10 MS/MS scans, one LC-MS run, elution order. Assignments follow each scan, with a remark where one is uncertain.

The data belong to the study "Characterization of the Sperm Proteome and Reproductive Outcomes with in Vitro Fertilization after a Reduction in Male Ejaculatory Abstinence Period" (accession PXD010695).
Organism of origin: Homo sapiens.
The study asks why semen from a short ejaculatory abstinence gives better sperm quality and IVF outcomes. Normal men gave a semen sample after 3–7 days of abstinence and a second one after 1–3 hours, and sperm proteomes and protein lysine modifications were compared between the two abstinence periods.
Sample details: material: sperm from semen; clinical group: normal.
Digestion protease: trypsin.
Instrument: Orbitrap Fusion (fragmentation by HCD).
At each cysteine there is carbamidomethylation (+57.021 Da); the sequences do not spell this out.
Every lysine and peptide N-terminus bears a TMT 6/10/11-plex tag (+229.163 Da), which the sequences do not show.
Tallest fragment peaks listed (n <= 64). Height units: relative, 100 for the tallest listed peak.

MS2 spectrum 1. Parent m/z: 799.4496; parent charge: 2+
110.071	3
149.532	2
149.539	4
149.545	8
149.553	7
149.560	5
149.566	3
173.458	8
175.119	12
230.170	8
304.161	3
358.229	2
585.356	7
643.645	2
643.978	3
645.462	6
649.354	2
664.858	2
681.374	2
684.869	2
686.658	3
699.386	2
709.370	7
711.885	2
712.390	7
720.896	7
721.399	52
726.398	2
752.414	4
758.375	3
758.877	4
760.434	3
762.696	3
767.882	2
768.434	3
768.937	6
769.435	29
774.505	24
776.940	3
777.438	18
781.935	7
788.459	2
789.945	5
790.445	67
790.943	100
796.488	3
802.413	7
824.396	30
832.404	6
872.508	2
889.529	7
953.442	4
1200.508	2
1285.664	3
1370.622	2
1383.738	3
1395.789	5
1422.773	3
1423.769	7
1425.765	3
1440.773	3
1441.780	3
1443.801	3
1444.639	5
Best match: QTVEDEKLR, carrying a sodium ion in place of a proton (+21.982 Da) at an undetermined site - 0.90
Species: Homo sapiens
Ion assignments:
110.071	3	unassigned
149.532	2	unassigned
149.539	4	unassigned
149.545	8	unassigned
149.553	7	unassigned
149.560	5	unassigned
149.566	3	unassigned
173.458	8	unassigned
175.119	12	y1
230.170	8	tag ion
304.161	3	unassigned
358.229	2	b1
585.356	7	unassigned
643.645	2	unassigned
643.978	3	unassigned
645.462	6	y3
649.354	2	unassigned
664.858	2	unassigned
681.374	2	a4
684.869	2	unassigned
686.658	3	unassigned
699.386	2	unassigned
709.370	7	b4
711.885	2	unassigned
712.390	7	b8++
720.896	7	unassigned
721.399	52	unassigned
726.398	2	unassigned
752.414	4	unassigned
758.375	3	unassigned
758.877	4	unassigned
760.434	3	unassigned
762.696	3	unassigned
767.882	2	unassigned
768.434	3	unassigned
768.937	6	unassigned
769.435	29	unassigned
774.505	24	y4
776.940	3	unassigned
777.438	18	unassigned
781.935	7	unassigned
788.459	2	unassigned
789.945	5	unassigned
790.445	67	prec-H2O++
790.943	100	prec-NH3++
796.488	3	unassigned
802.413	7	unassigned
824.396	30	b5
832.404	6	unassigned
872.508	2	y5-NH3
889.529	7	y5
953.442	4	b6
1200.508	2	unassigned
1285.664	3	unassigned
1370.622	2	unassigned
1383.738	3	unassigned
1395.789	5	a8
1422.773	3	unassigned
1423.769	7	b8
1425.765	3	unassigned
1440.773	3	unassigned
1441.780	3	unassigned
1443.801	3	unassigned
1444.639	5	unassigned

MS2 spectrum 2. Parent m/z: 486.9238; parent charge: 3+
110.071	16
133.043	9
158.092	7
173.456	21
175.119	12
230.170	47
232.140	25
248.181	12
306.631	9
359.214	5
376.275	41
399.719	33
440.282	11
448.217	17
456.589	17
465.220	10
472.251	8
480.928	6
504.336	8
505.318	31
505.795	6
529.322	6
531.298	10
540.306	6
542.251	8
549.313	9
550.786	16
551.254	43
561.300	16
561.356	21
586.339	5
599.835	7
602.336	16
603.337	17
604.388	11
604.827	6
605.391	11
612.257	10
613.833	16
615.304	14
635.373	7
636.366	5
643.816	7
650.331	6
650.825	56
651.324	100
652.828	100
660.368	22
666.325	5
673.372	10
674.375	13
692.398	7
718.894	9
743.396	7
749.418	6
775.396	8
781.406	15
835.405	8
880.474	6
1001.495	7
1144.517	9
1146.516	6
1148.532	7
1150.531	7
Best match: ETAAACVEK with a sodium ion in place of a proton (+21.982 Da); the site is not settled - 0.30
Ion assignments:
110.071	16	unassigned
133.043	9	imm C(cam)
158.092	7	unassigned
173.456	21	unassigned
175.119	12	unassigned
230.170	47	tag ion
232.140	25	unassigned
248.181	12	unassigned
306.631	9	unassigned
359.214	5	b1
376.275	41	y1
399.719	33	unassigned
440.282	11	unassigned
448.217	17	unassigned
456.589	17	unassigned
465.220	10	unassigned
472.251	8	unassigned
480.928	6	prec-H2O+++
504.336	8	unassigned
505.318	31	unassigned
505.795	6	unassigned
529.322	6	unassigned
531.298	10	b3
540.306	6	unassigned
542.251	8	unassigned
549.313	9	unassigned
550.786	16	y8++
551.254	43	unassigned
561.300	16	unassigned
561.356	21	unassigned
586.339	5	unassigned
599.835	7	unassigned
602.336	16	b4
603.337	17	unassigned
604.388	11	unassigned
604.827	6	unassigned
605.391	11	unassigned
612.257	10	unassigned
613.833	16	unassigned
615.304	14	unassigned
635.373	7	unassigned
636.366	5	unassigned
643.816	7	unassigned
650.331	6	unassigned
650.825	56	unassigned
651.324	100	unassigned
652.828	100	unassigned
660.368	22	unassigned
666.325	5	unassigned
673.372	10	b5
674.375	13	unassigned
692.398	7	unassigned
718.894	9	unassigned
743.396	7	unassigned
749.418	6	unassigned
775.396	8	unassigned
781.406	15	unassigned
835.405	8	unassigned
880.474	6	unassigned
1001.495	7	unassigned
1144.517	9	unassigned
1146.516	6	unassigned
1148.532	7	unassigned
1150.531	7	unassigned

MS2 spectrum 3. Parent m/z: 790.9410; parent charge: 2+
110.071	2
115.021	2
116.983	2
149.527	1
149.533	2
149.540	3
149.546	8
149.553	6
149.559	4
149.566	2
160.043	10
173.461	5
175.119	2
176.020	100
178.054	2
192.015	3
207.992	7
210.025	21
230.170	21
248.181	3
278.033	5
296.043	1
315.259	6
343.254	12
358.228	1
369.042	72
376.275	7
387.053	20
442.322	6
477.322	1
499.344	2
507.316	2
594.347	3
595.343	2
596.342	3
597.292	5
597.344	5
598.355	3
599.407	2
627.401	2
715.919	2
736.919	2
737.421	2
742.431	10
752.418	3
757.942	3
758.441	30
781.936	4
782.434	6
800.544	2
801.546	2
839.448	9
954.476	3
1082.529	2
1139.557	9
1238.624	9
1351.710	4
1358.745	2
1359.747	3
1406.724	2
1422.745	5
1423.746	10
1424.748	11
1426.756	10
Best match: IVGQN(deam)SGTSMK - 0.99
Modified residues: deamidation on N5
Species: Homo sapiens
Ion assignments:
110.071	2	unassigned
115.021	2	unassigned
116.983	2	unassigned
149.527	1	unassigned
149.533	2	unassigned
149.540	3	unassigned
149.546	8	unassigned
149.553	6	unassigned
149.559	4	unassigned
149.566	2	unassigned
160.043	10	unassigned
173.461	5	unassigned
175.119	2	unassigned
176.020	100	unassigned
178.054	2	unassigned
192.015	3	unassigned
207.992	7	unassigned
210.025	21	unassigned
230.170	21	tag ion
248.181	3	unassigned
278.033	5	unassigned
296.043	1	unassigned
315.259	6	a1
343.254	12	b1
358.228	1	unassigned
369.042	72	unassigned
376.275	7	y1
387.053	20	unassigned
442.322	6	b2
477.322	1	unassigned
499.344	2	b3
507.316	2	y2
594.347	3	y3
595.343	2	unassigned
596.342	3	unassigned
597.292	5	unassigned
597.344	5	unassigned
598.355	3	unassigned
599.407	2	a4
627.401	2	b4
715.919	2	unassigned
736.919	2	unassigned
737.421	2	unassigned
742.431	10	b5
752.418	3	y5
757.942	3	unassigned
758.441	30	unassigned
781.936	4	prec-H2O++
782.434	6	prec-H2O++ isotope
800.544	2	unassigned
801.546	2	unassigned
839.448	9	y6
954.476	3	y7
1082.529	2	y8
1139.557	9	y9
1238.624	9	y10
1351.710	4	unassigned
1358.745	2	unassigned
1359.747	3	unassigned
1406.724	2	unassigned
1422.745	5	unassigned
1423.746	10	unassigned
1424.748	11	unassigned
1426.756	10	unassigned

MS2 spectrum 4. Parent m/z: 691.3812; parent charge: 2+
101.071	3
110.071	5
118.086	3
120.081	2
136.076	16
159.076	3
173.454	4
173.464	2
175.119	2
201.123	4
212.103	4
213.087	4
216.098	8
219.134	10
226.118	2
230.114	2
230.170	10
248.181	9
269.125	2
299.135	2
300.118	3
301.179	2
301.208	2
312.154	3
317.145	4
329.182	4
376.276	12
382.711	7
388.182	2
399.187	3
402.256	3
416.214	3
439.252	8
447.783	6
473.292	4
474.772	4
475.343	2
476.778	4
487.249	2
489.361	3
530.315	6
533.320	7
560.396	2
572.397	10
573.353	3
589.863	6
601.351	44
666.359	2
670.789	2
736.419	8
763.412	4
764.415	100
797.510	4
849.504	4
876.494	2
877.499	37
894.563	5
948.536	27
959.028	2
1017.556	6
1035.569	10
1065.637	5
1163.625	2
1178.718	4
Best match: ATAGAYIASQTV - 0.99
Modified residues: only the fixed ones
Species: Homo sapiens
Specificity: one end was not made by the enzyme
Ion assignments:
101.071	3	imm Q
110.071	5	unassigned
118.086	3	y1
120.081	2	unassigned
136.076	16	imm Y
159.076	3	AS internal
173.454	4	unassigned
173.464	2	unassigned
175.119	2	unassigned
201.123	4	y2-H2O
212.103	4	QT-H2O internal
213.087	4	unassigned
216.098	8	SQ internal
219.134	10	y2
226.118	2	unassigned
230.114	2	QT internal
230.170	10	tag ion
248.181	9	unassigned
269.125	2	unassigned
299.135	2	SQT-H2O internal
300.118	3	unassigned
301.179	2	unassigned
301.208	2	b1
312.154	3	unassigned
317.145	4	SQT internal
329.182	4	y3-H2O
376.276	12	unassigned
382.711	7	unassigned
388.182	2	ASQT internal
399.187	3	unassigned
402.256	3	b2
416.214	3	y4-H2O
439.252	8	unassigned
447.783	6	unassigned
473.292	4	b3
474.772	4	unassigned
475.343	2	unassigned
476.778	4	unassigned
487.249	2	y5-H2O
489.361	3	unassigned
530.315	6	b4
533.320	7	unassigned
560.396	2	unassigned
572.397	10	unassigned
573.353	3	a5
589.863	6	unassigned
601.351	44	b5
666.359	2	unassigned
670.789	2	unassigned
736.419	8	a6
763.412	4	unassigned
764.415	100	b6
797.510	4	unassigned
849.504	4	a7
876.494	2	unassigned
877.499	37	b7
894.563	5	unassigned
948.536	27	b8
959.028	2	unassigned
1017.556	6	b9-H2O
1035.569	10	b9
1065.637	5	unassigned
1163.625	2	b10
1178.718	4	unassigned

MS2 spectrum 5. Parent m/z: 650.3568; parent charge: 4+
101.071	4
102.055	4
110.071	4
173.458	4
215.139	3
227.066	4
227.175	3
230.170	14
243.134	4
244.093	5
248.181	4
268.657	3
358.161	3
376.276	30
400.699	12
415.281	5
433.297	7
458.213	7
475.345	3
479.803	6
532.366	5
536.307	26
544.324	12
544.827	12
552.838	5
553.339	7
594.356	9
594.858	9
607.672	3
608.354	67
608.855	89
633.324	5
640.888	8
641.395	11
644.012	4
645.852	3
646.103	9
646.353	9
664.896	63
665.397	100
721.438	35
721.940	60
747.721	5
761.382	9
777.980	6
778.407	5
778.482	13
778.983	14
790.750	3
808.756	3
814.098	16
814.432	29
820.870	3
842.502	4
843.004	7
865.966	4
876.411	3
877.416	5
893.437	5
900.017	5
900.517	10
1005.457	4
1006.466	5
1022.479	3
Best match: KLEEEQIILEDQNCK + a sodium ion in place of a proton (+21.982 Da) (site open) - 0.90
Species: Homo sapiens
Ion assignments:
101.071	4	imm Q
102.055	4	imm E
110.071	4	unassigned
173.458	4	unassigned
215.139	3	unassigned
227.066	4	unassigned
227.175	3	unassigned
230.170	14	tag ion
243.134	4	unassigned
244.093	5	unassigned
248.181	4	unassigned
268.657	3	y2++
358.161	3	unassigned
376.276	30	y1
400.699	12	unassigned
415.281	5	b3++
433.297	7	unassigned
458.213	7	y5++
475.345	3	unassigned
479.803	6	b4++
532.366	5	unassigned
536.307	26	y2
544.324	12	b5++
544.827	12	b5++ isotope
552.838	5	unassigned
553.339	7	unassigned
594.356	9	unassigned
594.858	9	unassigned
607.672	3	unassigned
608.354	67	b6++
608.855	89	b6++ isotope
633.324	5	y3-NH3
640.888	8	unassigned
641.395	11	unassigned
644.012	4	unassigned
645.852	3	prec-H2O++++
646.103	9	prec-NH3++++
646.353	9	prec-NH3++++ isotope
664.896	63	b7++
665.397	100	b7++ isotope
721.438	35	b8++
721.940	60	b8++ isotope
747.721	5	unassigned
761.382	9	y4-NH3
777.980	6	b9++
778.407	5	y4
778.482	13	unassigned
778.983	14	unassigned
790.750	3	unassigned
808.756	3	unassigned
814.098	16	unassigned
814.432	29	unassigned
820.870	3	unassigned
842.502	4	b10++
843.004	7	b10++ isotope
865.966	4	unassigned
876.411	3	unassigned
877.416	5	unassigned
893.437	5	unassigned
900.017	5	unassigned
900.517	10	unassigned
1005.457	4	unassigned
1006.466	5	unassigned
1022.479	3	unassigned

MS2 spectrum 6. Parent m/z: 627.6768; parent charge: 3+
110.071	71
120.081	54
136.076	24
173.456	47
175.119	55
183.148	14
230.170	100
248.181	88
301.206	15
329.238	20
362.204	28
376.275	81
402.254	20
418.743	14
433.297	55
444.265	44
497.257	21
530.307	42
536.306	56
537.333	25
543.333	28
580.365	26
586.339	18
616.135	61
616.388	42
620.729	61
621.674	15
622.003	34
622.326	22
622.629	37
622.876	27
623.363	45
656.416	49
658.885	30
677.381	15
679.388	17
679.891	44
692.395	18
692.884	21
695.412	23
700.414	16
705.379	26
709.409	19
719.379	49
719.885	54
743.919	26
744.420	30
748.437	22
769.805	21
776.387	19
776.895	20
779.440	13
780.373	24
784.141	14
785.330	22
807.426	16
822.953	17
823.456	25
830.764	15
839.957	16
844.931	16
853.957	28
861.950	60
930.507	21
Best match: VDVIPVNLPGEHGQR + a sodium ion in place of a proton (+21.982 Da) (site open) - 0.40
Ion assignments:
110.071	71	imm H
120.081	54	unassigned
136.076	24	unassigned
173.456	47	unassigned
175.119	55	y1
183.148	14	unassigned
230.170	100	tag ion
248.181	88	unassigned
301.206	15	unassigned
329.238	20	b1
362.204	28	unassigned
376.275	81	unassigned
402.254	20	unassigned
418.743	14	unassigned
433.297	55	unassigned
444.265	44	b2
497.257	21	y4
530.307	42	unassigned
536.306	56	unassigned
537.333	25	unassigned
543.333	28	b3
580.365	26	unassigned
586.339	18	unassigned
616.135	61	unassigned
616.388	42	unassigned
620.729	61	unassigned
621.674	15	prec-H2O+++
622.003	34	prec-NH3+++
622.326	22	unassigned
622.629	37	unassigned
622.876	27	unassigned
623.363	45	unassigned
656.416	49	b4
658.885	30	unassigned
677.381	15	unassigned
679.388	17	unassigned
679.891	44	unassigned
692.395	18	unassigned
692.884	21	unassigned
695.412	23	unassigned
700.414	16	unassigned
705.379	26	unassigned
709.409	19	unassigned
719.379	49	y13++
719.885	54	y13++ isotope
743.919	26	unassigned
744.420	30	unassigned
748.437	22	unassigned
769.805	21	unassigned
776.387	19	unassigned
776.895	20	y14++
779.440	13	unassigned
780.373	24	unassigned
784.141	14	unassigned
785.330	22	y7-NH3
807.426	16	unassigned
822.953	17	unassigned
823.456	25	unassigned
830.764	15	unassigned
839.957	16	unassigned
844.931	16	unassigned
853.957	28	b14++
861.950	60	unassigned
930.507	21	unassigned

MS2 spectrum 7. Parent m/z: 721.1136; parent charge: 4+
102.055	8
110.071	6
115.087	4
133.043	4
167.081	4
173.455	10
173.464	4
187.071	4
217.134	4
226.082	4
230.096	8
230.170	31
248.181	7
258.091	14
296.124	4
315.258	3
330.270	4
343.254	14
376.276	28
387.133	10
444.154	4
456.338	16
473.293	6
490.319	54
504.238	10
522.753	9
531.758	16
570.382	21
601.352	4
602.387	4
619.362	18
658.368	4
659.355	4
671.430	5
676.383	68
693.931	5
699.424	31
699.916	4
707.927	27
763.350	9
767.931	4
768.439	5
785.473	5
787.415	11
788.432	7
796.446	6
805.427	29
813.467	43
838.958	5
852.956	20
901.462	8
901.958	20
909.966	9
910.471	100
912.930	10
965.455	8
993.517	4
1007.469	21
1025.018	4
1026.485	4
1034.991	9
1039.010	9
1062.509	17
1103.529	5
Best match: none found

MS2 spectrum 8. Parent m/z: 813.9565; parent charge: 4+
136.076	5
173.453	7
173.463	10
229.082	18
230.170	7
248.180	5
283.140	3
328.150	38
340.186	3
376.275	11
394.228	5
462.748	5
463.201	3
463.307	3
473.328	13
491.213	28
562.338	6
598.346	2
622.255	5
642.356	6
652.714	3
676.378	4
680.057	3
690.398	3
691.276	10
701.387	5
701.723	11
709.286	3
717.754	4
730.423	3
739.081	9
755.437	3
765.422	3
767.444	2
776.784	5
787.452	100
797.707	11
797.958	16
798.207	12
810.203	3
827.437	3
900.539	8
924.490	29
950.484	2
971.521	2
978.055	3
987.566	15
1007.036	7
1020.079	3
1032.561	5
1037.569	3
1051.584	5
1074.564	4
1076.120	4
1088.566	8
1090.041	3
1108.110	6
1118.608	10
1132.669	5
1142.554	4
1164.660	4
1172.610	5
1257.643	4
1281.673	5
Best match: KVQQELSRPGMLEM(ox)LLPGQPEAVAR isolated at M+1 - 0.50; alternatively KVQQELSRPGM(ox)LEMLLPGQPEAVAR isolated at M+1 - 0.05
Same sequence; the site is what is uncertain.
Ion assignments under the best match:
136.076	5	unassigned
173.453	7	unassigned
173.463	10	unassigned
229.082	18	unassigned
230.170	7	tag ion
248.180	5	unassigned
283.140	3	unassigned
328.150	38	unassigned
340.186	3	unassigned
376.275	11	unassigned
394.228	5	unassigned
462.748	5	y9++
463.201	3	unassigned
463.307	3	unassigned
473.328	13	unassigned
491.213	28	unassigned
562.338	6	unassigned
598.346	2	unassigned
622.255	5	unassigned
642.356	6	y6
652.714	3	unassigned
676.378	4	unassigned
680.057	3	unassigned
690.398	3	unassigned
691.276	10	unassigned
701.387	5	b14+++
701.723	11	b14+++ isotope
709.286	3	unassigned
717.754	4	unassigned
730.423	3	unassigned
739.081	9	b15+++
755.437	3	unassigned
765.422	3	unassigned
767.444	2	unassigned
776.784	5	b16+++
787.452	100	unassigned
797.707	11	prec-CH4SO++++
797.958	16	prec-CH4SO++++ isotope
798.207	12	prec-CH4SO++++ 2nd isotope
810.203	3	unassigned
827.437	3	y8
900.539	8	unassigned
924.490	29	y9
950.484	2	unassigned
971.521	2	unassigned
978.055	3	b13++
987.566	15	unassigned
1007.036	7	unassigned
1020.079	3	unassigned
1032.561	5	unassigned
1037.569	3	y10
1051.584	5	b14++
1074.564	4	unassigned
1076.120	4	unassigned
1088.566	8	unassigned
1090.041	3	unassigned
1108.110	6	b15++
1118.608	10	unassigned
1132.669	5	unassigned
1142.554	4	unassigned
1164.660	4	b16++
1172.610	5	unassigned
1257.643	4	unassigned
1281.673	5	unassigned

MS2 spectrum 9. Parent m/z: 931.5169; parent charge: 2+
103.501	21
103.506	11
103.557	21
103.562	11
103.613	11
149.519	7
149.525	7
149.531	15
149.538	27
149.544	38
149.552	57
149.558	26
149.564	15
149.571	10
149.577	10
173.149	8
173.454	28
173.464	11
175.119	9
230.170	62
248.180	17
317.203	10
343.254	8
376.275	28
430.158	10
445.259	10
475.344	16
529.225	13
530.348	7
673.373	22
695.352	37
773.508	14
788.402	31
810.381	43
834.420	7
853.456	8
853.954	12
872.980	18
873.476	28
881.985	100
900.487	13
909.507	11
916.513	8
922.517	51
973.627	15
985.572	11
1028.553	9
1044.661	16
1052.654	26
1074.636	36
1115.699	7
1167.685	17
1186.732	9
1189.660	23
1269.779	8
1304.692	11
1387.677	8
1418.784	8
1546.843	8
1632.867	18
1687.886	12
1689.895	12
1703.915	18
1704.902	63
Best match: SQIDDLYSTIKV plus a sodium ion in place of a proton (+21.982 Da), site not determined - 0.90
Species: Homo sapiens
Ion assignments:
103.501	21	unassigned
103.506	11	unassigned
103.557	21	unassigned
103.562	11	unassigned
103.613	11	unassigned
149.519	7	unassigned
149.525	7	unassigned
149.531	15	unassigned
149.538	27	unassigned
149.544	38	unassigned
149.552	57	unassigned
149.558	26	unassigned
149.564	15	unassigned
149.571	10	unassigned
149.577	10	unassigned
173.149	8	unassigned
173.454	28	unassigned
173.464	11	unassigned
175.119	9	unassigned
230.170	62	tag ion
248.180	17	unassigned
317.203	10	b1
343.254	8	unassigned
376.275	28	unassigned
430.158	10	unassigned
445.259	10	b2
475.344	16	y2
529.225	13	unassigned
530.348	7	a3
673.373	22	unassigned
695.352	37	b4
773.508	14	unassigned
788.402	31	unassigned
810.381	43	b5
834.420	7	unassigned
853.456	8	unassigned
853.954	12	unassigned
872.980	18	b11++
873.476	28	b11++ isotope
881.985	100	unassigned
900.487	13	unassigned
909.507	11	unassigned
916.513	8	unassigned
922.517	51	prec-H2O++
973.627	15	unassigned
985.572	11	unassigned
1028.553	9	unassigned
1044.661	16	unassigned
1052.654	26	y7
1074.636	36	unassigned
1115.699	7	unassigned
1167.685	17	y8
1186.732	9	unassigned
1189.660	23	unassigned
1269.779	8	unassigned
1304.692	11	y9
1387.677	8	b10
1418.784	8	unassigned
1546.843	8	unassigned
1632.867	18	unassigned
1687.886	12	unassigned
1689.895	12	unassigned
1703.915	18	unassigned
1704.902	63	unassigned

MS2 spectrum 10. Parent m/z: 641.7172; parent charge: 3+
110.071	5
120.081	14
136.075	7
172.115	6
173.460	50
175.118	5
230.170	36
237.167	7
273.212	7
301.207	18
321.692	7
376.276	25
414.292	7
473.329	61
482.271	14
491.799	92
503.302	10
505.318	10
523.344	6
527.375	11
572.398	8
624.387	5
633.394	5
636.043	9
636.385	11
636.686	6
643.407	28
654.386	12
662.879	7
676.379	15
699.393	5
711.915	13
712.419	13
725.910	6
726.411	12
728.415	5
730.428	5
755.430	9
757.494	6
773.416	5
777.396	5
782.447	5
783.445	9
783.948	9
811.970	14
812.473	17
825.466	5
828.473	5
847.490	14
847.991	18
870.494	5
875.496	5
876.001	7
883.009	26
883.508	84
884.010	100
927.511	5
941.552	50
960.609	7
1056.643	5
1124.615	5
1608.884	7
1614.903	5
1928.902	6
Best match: ALLDIADLFQVPK + a sodium ion in place of a proton (+21.982 Da) (site open) - 0.90
Species: Homo sapiens
Ion assignments:
110.071	5	unassigned
120.081	14	imm F
136.075	7	unassigned
172.115	6	unassigned
173.460	50	unassigned
175.118	5	unassigned
230.170	36	tag ion
237.167	7	y2++
273.212	7	a1
301.207	18	b1
321.692	7	unassigned
376.276	25	y1
414.292	7	b2
473.329	61	y2
482.271	14	unassigned
491.799	92	unassigned
503.302	10	unassigned
505.318	10	unassigned
523.344	6	unassigned
527.375	11	b3
572.398	8	y3
624.387	5	b4-H2O
633.394	5	unassigned
636.043	9	prec-NH3+++
636.385	11	unassigned
636.686	6	unassigned
643.407	28	unassigned
654.386	12	unassigned
662.879	7	unassigned
676.379	15	unassigned
699.393	5	unassigned
711.915	13	unassigned
712.419	13	unassigned
725.910	6	unassigned
726.411	12	unassigned
728.415	5	unassigned
730.428	5	unassigned
755.430	9	y11++
757.494	6	unassigned
773.416	5	unassigned
777.396	5	unassigned
782.447	5	unassigned
783.445	9	unassigned
783.948	9	unassigned
811.970	14	y12++
812.473	17	y12++ isotope
825.466	5	unassigned
828.473	5	unassigned
847.490	14	unassigned
847.991	18	unassigned
870.494	5	unassigned
875.496	5	unassigned
876.001	7	unassigned
883.009	26	unassigned
883.508	84	unassigned
884.010	100	unassigned
927.511	5	unassigned
941.552	50	unassigned
960.609	7	y6
1056.643	5	unassigned
1124.615	5	unassigned
1608.884	7	unassigned
1614.903	5	unassigned
1928.902	6	unassigned